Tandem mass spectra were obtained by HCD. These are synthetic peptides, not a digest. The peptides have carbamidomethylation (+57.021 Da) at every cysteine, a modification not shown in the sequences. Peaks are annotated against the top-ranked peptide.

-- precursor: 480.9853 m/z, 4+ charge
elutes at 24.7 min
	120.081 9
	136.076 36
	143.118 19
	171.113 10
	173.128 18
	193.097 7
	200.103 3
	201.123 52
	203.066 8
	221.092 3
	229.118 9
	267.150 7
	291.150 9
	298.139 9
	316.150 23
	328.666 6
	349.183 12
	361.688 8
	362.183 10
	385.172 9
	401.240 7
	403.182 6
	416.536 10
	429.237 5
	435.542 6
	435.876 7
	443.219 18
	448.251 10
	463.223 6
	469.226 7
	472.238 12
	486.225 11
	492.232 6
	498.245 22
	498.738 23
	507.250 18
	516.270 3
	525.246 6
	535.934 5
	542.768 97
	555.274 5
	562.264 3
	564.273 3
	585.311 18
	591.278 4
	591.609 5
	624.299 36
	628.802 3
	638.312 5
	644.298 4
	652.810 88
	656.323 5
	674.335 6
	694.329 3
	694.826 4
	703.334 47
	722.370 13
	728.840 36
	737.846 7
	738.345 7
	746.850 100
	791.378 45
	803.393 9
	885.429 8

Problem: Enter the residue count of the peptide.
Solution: 17 residues long.

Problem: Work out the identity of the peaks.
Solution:
- 349.183: y3 +SSR
- 448.251: y4 +V
- 585.311: y5 +H
- 722.370: y6 +H
- 361.688: y6++
- 885.429: y7 +Y
- 443.219: y7++
- 507.250: y8++ +Q
- 542.768: y9++ +A
- 362.183: y9+++
- 624.299: y10++ +Y
- 416.536: y10+++
- 652.810: y11++ +G
- 435.542: y11+++
- 703.334: y12++ +T
- 469.226: y12+++
- 746.850: y13++ +S
- 803.393: y14++ +I
- 535.934: y14+++
- 201.123: b2 +LS
- 316.150: b3 +D
- 429.237: b4 +I
- 516.270: b5 +S
- 674.335: b7 +TG
- 498.738: y8-NH3++
- 644.298: y11-NH3++
- 694.329: y12-H2O++
- 694.826: y12-NH3++
- 737.846: y13-H2O++
- 298.139: b3-H2O
- 656.323: b7-H2O
- 173.128: a2
- 401.240: a4
- 193.097: int(GY-CO)
- 200.103: int(AQ)
- 203.066: int(SD)
- 221.092: int(GY)
- 229.118: int(DI)
- 403.182: int(SDIS)
- 136.076: immonium Y
- 435.876: y11+++ iso1
- 738.345: y13-H2O++ iso1

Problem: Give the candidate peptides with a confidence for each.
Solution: LSDISTGYAQYHHVSSR [very strong, 99%]

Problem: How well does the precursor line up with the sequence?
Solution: We calculate m/z 480.9854, so the error is -0.3 ppm.

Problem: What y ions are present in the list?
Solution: y3, y4, y5, y6, y7, y8, y9, y10, y11, y12, y13 and y14.

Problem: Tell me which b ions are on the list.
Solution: b2, b3, b4, b5 and b7.